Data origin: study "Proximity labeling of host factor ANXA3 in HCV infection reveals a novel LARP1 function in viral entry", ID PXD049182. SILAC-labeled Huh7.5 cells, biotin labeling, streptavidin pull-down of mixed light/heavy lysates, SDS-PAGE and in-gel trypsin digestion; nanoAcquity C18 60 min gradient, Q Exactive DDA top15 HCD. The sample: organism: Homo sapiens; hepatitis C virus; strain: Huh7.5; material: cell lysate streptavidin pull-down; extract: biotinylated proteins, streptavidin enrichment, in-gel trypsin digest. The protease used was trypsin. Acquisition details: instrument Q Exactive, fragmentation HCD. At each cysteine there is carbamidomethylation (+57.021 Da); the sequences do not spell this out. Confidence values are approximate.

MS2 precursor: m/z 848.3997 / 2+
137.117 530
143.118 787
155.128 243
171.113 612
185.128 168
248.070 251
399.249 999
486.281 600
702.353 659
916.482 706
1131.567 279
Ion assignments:
y3	399.249
a2	143.118
y8	916.482
y6	702.353
b2	171.113
y4	486.281
y1-H2O	137.117
y10	1131.567
internal SC	248.070
y1	155.128
Suggested sequence: GISCM(ox)NTTLSESPFK(+8)
Conf.: 0.99
Mods: oxidation on M5 and a heavy SILAC label on K15; Calculated monoisotopic mass: 1694.7735 Da; Precursor error: +6.7 ppm; Matched intensity: 97%; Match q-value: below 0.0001; Precursor neutral mass: 1694.785 Da